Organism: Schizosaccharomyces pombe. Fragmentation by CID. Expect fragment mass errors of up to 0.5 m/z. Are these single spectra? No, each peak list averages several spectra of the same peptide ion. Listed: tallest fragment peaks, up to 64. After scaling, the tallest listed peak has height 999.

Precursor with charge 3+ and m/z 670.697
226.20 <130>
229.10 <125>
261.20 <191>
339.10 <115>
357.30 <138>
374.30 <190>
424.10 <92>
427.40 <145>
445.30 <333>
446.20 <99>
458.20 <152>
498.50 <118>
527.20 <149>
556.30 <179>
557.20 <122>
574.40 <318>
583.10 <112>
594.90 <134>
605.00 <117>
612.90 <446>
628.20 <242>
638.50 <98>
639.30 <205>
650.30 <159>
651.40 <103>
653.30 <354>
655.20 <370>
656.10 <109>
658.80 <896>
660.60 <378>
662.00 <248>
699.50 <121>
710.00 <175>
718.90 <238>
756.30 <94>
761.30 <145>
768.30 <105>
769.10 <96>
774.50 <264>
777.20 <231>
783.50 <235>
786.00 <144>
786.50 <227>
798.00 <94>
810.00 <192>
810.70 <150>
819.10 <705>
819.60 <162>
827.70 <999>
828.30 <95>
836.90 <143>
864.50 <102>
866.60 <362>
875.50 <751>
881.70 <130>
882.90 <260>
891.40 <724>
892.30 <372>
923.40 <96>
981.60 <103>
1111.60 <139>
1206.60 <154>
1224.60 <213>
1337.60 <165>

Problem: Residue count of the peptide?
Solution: It has 18 residues.

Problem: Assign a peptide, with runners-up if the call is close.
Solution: DLQTPQEALDLIVEAINK, probability 0.99

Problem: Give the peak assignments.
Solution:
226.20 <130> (?)
229.10 <125> (b2)
261.20 <191> (y2)
339.10 <115> (?)
357.30 <138> (b3)
374.30 <190> (y3)
424.10 <92> (?)
427.40 <145> (?)
445.30 <333> (y4)
446.20 <99> (y4 isotope)
458.20 <152> (b4)
498.50 <118> (?)
527.20 <149> (?)
556.30 <179> (b10++ or y5-H2O)
557.20 <122> (?)
574.40 <318> (y5)
583.10 <112> (?)
594.90 <134> (?)
605.00 <117> (?)
612.90 <446> (b11++)
628.20 <242> (?)
638.50 <98> (?)
639.30 <205> (?)
650.30 <159> (?)
651.40 <103> (?)
653.30 <354> (?)
655.20 <370> (?)
656.10 <109> (?)
658.80 <896> (?)
660.60 <378> (b12-H2O++)
662.00 <248> (?)
699.50 <121> (?)
710.00 <175> (b13-H2O++)
718.90 <238> (b13++)
756.30 <94> (?)
761.30 <145> (?)
768.30 <105> (?)
769.10 <96> (?)
774.50 <264> (b14-H2O++)
777.20 <231> (y14++)
783.50 <235> (b14++)
786.00 <144> (?)
786.50 <227> (y7)
798.00 <94> (?)
810.00 <192> (b15-H2O++)
810.70 <150> (?)
819.10 <705> (b15++)
819.60 <162> (?)
827.70 <999> (y15++)
828.30 <95> (?)
836.90 <143> (?)
864.50 <102> (?)
866.60 <362> (b16-H2O++)
875.50 <751> (b16++)
881.70 <130> (?)
882.90 <260> (?)
891.40 <724> (y16++)
892.30 <372> (?)
923.40 <96> (?)
981.60 <103> (?)
1111.60 <139> (b10)
1206.60 <154> (b11-H2O)
1224.60 <213> (b11)
1337.60 <165> (b12)

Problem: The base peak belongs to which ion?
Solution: Ion y15++ is the peak at m/z 827.70: the last 15 residues (TPQEALDLIVEAINK), charge 2+.

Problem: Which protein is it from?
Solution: Enolase 1-1 (eno101, P40370), residues 217 to 234.